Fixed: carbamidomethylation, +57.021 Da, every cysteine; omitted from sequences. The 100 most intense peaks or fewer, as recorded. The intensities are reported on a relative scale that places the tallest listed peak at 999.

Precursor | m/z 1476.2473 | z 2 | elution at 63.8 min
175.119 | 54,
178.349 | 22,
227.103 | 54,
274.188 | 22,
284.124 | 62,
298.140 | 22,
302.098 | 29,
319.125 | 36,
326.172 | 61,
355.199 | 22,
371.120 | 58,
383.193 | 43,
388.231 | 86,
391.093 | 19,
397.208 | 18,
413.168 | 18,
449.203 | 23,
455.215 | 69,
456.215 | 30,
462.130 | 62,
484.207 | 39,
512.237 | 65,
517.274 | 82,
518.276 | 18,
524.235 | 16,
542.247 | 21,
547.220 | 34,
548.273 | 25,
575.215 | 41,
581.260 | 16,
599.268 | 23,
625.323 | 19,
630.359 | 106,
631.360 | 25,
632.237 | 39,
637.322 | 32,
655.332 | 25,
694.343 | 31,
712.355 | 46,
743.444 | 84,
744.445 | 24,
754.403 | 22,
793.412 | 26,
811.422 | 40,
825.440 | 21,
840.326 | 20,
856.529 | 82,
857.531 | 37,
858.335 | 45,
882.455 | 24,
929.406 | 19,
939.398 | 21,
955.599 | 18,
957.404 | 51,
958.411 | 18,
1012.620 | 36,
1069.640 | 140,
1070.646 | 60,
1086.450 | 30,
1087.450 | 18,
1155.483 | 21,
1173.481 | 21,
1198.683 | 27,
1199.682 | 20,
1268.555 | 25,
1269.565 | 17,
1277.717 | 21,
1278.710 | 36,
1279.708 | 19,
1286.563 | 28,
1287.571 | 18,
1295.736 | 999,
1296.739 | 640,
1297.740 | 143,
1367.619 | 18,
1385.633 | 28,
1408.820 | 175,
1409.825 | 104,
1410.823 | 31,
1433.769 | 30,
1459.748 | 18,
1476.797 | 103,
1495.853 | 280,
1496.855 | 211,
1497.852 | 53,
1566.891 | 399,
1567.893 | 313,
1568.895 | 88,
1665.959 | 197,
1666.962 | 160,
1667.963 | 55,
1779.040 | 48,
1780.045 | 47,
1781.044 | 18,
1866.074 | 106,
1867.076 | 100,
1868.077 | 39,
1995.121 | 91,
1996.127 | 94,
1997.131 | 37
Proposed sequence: ADDCIGPEVESLVASLPEGGVLLLENVR (90%)
Modified residues: only the fixed ones
Monoisotopic mass: 2950.4958 Da
Mass error: -5.3 ppm
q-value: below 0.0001
Species: Arabidopsis thaliana
Precursor neutral mass: 2950.480 Da
Marked peaks: y1 (175.119); internal PE (227.103); y2 (274.188); internal GPE (284.124); b3 (302.098); internal PEV (326.172); internal GPEV (383.193); y3 (388.231); internal DDC (391.093); internal IGPE (397.208); internal PEVE (455.215); internal PEVE iso1 (456.215); b4 (462.130); y4 (517.274); y4 iso1 (518.276); internal PEVES (542.247); a5 (547.220); b5 (575.215); y5 (630.359); y5 iso1 (631.360); b6 (632.237); internal PEVESL (655.332); y6 (743.444); y6 iso1 (744.445); b8-H2O (840.326); y7 (856.529); y7 iso1 (857.531); b8 (858.335); a9 (929.406); b9-H2O (939.398); y8 (955.599); b9 (957.404); b9 iso1 (958.411); y9 (1012.620); y10 (1069.640); y10 iso1 (1070.646); b10 (1086.450); b10 iso1 (1087.450); b11 (1173.481); y11 (1198.683); y11 iso1 (1199.682); b12-H2O (1268.555); b12-H2O iso1 (1269.565); y12-H2O (1277.717); y12-NH3 (1278.710); y12-NH3 iso1 (1279.708); b12 (1286.563); b12 iso1 (1287.571); y12 (1295.736); y12 iso1 (1296.739); y12 iso2 (1297.740); b13-H2O (1367.619); b13 (1385.633); y13 (1408.820); y13 iso1 (1409.825); y13 iso2 (1410.823); y14 (1495.853); y14 iso1 (1496.855); y14 iso2 (1497.852); y15 (1566.891); y15 iso1 (1567.893); y15 iso2 (1568.895); y16 (1665.959); y16 iso1 (1666.962); y16 iso2 (1667.963); y17 (1779.040); y17 iso1 (1780.045); y17 iso2 (1781.044); y18 (1866.074); y18 iso1 (1867.076); y18 iso2 (1868.077); y19 (1995.121); y19 iso1 (1996.127); y19 iso2 (1997.131)

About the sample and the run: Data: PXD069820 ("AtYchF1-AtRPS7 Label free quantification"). Sample source (organism): Arabidopsis thaliana. Total protein from 11-day-old whole seedlings, chloroform-methanol precipitation, urea lysis, DTT/iodoacetamide, overnight tryptic digestion, C18 desalting; label-free LC-MS/MS on an Orbitrap Fusion Lumos. Experimental condition: material: whole seedlings; time: 11 days old. The digestion used trypsin. Peptides were fragmented with HCD and the spectra were recorded on Orbitrap Fusion Lumos.